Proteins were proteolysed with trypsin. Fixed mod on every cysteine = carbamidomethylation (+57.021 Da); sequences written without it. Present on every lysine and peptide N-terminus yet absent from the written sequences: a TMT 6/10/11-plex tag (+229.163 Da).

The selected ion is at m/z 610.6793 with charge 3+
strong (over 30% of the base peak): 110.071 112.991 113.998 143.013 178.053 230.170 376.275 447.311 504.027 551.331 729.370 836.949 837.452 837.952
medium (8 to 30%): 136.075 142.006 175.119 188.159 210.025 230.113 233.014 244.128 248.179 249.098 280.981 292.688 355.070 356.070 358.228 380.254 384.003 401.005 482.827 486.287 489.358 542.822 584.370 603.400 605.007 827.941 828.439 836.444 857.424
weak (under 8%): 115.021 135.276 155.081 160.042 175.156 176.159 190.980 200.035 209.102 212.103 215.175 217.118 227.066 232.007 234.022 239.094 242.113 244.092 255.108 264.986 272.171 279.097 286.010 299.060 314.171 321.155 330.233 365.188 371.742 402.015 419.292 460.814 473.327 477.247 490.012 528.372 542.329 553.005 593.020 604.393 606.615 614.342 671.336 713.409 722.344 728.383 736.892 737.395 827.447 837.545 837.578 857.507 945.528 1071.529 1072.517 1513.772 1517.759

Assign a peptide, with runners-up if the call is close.
QQQDQVDRNIK (confident)

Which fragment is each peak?
230.170 whole tag, 330.233 a1+, 358.228 b1+, 371.742 y4-NH3++, 376.275 y1+, 380.254 y4++, 486.287 b2+, 489.358 y2+, 542.329 y7-H2O++, 542.822 y7-NH3++, 551.331 y7++, 603.400 y3+, 605.007 p-NH3+++, 614.342 b3+, 671.336 b9++, 728.383 y10-NH3++, 729.370 b4+, 857.424 b5+, 857.507 y5-NH3+, 1071.529 b7+